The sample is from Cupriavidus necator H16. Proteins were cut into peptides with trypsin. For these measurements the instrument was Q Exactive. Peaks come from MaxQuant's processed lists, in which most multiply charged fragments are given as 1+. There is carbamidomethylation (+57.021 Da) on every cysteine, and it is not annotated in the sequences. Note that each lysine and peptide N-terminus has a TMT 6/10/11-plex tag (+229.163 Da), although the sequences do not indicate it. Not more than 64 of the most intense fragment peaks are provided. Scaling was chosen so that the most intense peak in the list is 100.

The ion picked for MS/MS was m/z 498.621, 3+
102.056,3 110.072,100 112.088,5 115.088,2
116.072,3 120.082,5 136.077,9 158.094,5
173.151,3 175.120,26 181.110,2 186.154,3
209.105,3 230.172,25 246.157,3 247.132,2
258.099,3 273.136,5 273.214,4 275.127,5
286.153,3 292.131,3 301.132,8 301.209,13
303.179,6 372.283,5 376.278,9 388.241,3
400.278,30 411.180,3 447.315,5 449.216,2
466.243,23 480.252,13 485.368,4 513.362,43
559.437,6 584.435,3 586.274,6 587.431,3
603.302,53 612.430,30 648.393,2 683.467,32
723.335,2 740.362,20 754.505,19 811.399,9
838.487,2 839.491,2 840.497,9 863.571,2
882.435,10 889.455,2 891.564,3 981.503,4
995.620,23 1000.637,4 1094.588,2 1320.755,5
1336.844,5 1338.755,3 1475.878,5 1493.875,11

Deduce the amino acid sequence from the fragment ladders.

Precursor at m/z 498.621 and 3+, hence neutral mass 1492.841 Da.

The y ions, taken from the C-terminus, build up from water plus a proton (19.018):
y1 175.120: +156.102 = R
y2 303.179: +128.059 = Q
y3 466.243: +163.064 = Y
y4 603.302: +137.059 = H
y5 740.362: +137.060 = H
y6 811.399: +71.037 = A
y7 882.435: +71.036 = A
y8 981.503: +99.068 = V
y9 1094.588: +113.085 = L/I
The gap from the last y ion to the whole peptide (MH+) is 399.26, which corresponds to perhaps A + V, or G + L/I, after taking off the terminal +229.16 (order unknown)

b ladder, starting at 1.007 for a proton, read from the N-terminus:
b1 301.209: +300.202 = A with the terminal +229.16
b2 400.278: +99.069 = V
b3 513.362: +113.084 = L/I
b4 612.430: +99.068 = V
b5 683.467: +71.037 = A
b6 754.505: +71.038 = A
b7 891.564: +137.059 = H

The match is AVLVAAHHYQR (calculated mass 1492.847 Da). Telling L from I takes more than these masses.

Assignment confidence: almost certain, 99%
Ion assignments: 110.072 [immonium H], 112.088 [immonium R-NH3], 136.077 [immonium Y], 158.094 [y1-NH3], 175.120 [y1], 181.110 [int AH-CO], 209.105 [int AH], 230.172 [tag ion], 247.132 [int HH-CO], 273.136 [int HY-CO], 273.214 [a1], 275.127 [int HH], 286.153 [y2-NH3], 292.131 [int YQ], 301.132 [int HY], 301.209 [b1], 303.179 [y2], 372.283 [a2], 400.278 [b2], 449.216 [y3-NH3], 466.243 [y3], 485.368 [a3], 513.362 [b3], 584.435 [a4], 586.274 [y4-NH3], 603.302 [y4], 612.430 [b4], 683.467 [b5], 723.335 [y5-NH3], 740.362 [y5], 754.505 [b6], 811.399 [y6], 863.571 [a7], 882.435 [y7], 891.564 [b7], 981.503 [y8], 1094.588 [y9]